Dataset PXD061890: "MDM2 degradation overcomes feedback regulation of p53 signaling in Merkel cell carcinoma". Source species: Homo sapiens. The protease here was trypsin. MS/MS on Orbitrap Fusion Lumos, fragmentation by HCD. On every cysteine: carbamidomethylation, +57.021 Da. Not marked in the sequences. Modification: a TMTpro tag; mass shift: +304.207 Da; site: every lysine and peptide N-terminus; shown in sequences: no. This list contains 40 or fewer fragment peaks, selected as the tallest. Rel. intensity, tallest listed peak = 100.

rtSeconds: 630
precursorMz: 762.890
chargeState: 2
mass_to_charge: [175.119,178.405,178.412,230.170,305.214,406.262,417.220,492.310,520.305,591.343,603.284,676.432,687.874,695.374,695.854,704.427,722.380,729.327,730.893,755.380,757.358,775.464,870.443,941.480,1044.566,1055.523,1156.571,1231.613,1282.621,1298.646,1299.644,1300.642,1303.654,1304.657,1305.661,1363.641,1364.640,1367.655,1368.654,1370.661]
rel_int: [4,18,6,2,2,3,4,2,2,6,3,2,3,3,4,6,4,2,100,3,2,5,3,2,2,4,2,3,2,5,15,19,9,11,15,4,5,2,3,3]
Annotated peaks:
precursor-CH4SO^2 730.893
b4 704.427
b3 591.343
b5 775.464
y10-CH4SO 1055.523
y3 417.220
y1 175.119
y5 603.284
b1 406.262
y8-CH4SO 870.443
y7-CH4SO 757.358
b2 520.305
tag ion 305.214
y9-CH4SO 941.480
a2 492.310
a4 676.432
b8-CH4SO 1044.566
Likeliest peptide: TNALAM[Oxidation]GENQR (90%)
Modifications: oxidation on M6
Chemical formula: C55[13C]7H106N18[15N]2O22S
Calculated mass: 1523.7687 Da
Share of listed intensity explained: 51%
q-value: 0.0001
Protein match: Protein Daple (CCDC88C, Q9P219)
Protein's organism: Homo sapiens
Measured neutral mass: 1523.765 Da
Order not shown by the fragments: G7-E8, N9-Q10